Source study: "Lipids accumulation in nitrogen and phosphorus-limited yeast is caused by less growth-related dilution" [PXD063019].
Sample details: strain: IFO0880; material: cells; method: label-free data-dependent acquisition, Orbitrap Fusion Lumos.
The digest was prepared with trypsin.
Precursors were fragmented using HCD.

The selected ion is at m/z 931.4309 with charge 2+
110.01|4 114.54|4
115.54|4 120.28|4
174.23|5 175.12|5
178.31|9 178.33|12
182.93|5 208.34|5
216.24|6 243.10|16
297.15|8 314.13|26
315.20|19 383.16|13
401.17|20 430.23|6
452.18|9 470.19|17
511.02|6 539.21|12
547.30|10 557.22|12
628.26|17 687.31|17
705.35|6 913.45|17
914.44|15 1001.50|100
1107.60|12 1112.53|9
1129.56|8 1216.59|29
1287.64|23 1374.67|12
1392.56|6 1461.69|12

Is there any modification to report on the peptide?
Yes. Mods: acetylation on the N-terminus.

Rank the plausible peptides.
(+42.01)-AEASSSASQPAQQFDPAK, probability 99%

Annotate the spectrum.
b2 at 243.10, b3 at 314.13, y3 at 315.20, b4-H2O at 383.16, b4 at 401.17, y4 at 430.23, b5-H2O at 470.19, b6-H2O at 557.22, b7-H2O at 628.26, int(PAQQFD) at 687.31, y6 at 705.35, y9 at 1001.50, y10-NH3 at 1112.53, y10 at 1129.56, y11 at 1216.59, y12 at 1287.64, y13 at 1374.67, y14 at 1461.69